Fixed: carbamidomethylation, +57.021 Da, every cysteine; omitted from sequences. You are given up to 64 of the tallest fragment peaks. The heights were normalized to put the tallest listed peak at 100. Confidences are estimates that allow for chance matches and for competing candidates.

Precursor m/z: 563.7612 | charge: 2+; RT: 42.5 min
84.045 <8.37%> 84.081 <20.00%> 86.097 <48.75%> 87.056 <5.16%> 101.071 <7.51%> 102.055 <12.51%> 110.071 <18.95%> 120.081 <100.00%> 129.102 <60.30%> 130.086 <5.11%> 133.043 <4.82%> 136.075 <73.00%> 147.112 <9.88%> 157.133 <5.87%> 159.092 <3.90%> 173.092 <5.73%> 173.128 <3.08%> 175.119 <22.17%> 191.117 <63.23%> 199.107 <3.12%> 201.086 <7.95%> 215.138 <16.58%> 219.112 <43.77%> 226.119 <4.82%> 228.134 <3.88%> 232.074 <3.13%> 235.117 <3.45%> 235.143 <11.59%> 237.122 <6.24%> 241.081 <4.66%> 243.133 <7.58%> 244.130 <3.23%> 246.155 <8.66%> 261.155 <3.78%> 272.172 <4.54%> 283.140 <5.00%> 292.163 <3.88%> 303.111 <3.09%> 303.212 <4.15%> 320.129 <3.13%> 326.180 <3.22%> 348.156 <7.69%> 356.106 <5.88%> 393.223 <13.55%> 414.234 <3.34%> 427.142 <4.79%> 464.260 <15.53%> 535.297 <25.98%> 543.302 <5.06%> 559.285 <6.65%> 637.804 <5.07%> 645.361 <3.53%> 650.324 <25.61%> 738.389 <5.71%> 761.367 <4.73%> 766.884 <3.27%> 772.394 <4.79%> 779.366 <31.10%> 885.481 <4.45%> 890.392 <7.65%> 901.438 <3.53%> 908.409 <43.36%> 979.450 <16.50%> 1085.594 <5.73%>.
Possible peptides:
* FAEEDAAFAR	0.99
Modified residues: none
Elemental formula: C50H71N13O17
Calculated mass: 1125.5091 Da
Matched intensity: 52%
Measured neutral mass: 1125.508 Da
Order not shown by the fragments: none
Labelled peaks:
  84.045 immonium E-18
  102.055 immonium E
  120.081 immonium F
  173.092 int(AE-28)
  175.119 y1
  191.117 a2
  201.086 int(AE)
  219.112 b2
  246.155 y2
  348.156 b3
  393.223 y3
  464.260 y4
  535.297 y5
  650.324 y6
  779.366 y7
  890.392 y8-18
  908.409 y8
  979.450 y9

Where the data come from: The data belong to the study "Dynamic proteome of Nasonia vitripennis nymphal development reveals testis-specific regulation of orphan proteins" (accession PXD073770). The sample originates from Nasonia vitripennis. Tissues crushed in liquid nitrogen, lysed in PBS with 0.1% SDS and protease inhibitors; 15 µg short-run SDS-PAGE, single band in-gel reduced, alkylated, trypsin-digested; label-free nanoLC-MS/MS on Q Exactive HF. The protease here was trypsin. Instrument = Q Exactive HF.